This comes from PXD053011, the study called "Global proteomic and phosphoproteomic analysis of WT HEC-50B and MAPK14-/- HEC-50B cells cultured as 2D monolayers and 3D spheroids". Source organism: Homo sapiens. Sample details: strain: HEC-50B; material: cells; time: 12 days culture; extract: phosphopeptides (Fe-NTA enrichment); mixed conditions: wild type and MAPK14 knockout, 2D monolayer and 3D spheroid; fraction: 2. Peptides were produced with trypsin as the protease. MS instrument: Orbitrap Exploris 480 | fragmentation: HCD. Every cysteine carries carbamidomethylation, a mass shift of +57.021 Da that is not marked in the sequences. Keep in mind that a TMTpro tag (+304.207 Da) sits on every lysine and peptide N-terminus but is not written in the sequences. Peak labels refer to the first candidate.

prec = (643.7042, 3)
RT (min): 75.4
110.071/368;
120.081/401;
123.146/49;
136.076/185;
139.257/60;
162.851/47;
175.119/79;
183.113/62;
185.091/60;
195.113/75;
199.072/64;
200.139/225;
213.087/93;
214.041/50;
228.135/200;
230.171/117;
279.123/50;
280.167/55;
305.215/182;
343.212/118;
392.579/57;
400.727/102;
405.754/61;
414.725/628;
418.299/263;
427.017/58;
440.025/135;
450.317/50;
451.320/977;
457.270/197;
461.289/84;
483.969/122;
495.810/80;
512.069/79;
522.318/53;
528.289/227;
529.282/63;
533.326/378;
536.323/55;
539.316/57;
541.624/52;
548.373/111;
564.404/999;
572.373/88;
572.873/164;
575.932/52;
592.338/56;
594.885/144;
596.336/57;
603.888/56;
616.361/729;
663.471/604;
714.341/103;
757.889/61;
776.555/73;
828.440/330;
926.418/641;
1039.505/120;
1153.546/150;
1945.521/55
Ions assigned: 185.091: PD-28 internal | 200.139: IN-28 internal | 213.087: PD internal | 228.135: IN internal | 305.215: tag ion | 418.299: b1 | 451.320: y1 | 533.326: b2 | 564.404: y2 | 616.361: b3-98 | 663.471: y3 | 714.341: b3 | 776.555: y4 | 828.440: b5-98 | 926.418: b5 | 1039.505: b6 | 1153.546: b7
Peptide candidates:
1. LDT(ph)PDINIVLK (confidence 99%)
Modified residues: phosphorylation on T3
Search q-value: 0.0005
Protein match: NK-tumor recognition protein (NKTR, P30414)
Residues: 1153-1163
Taxon: Homo sapiens
Measured neutral mass: 1928.091 Da
Residues whose order the peaks leave open: P4-D5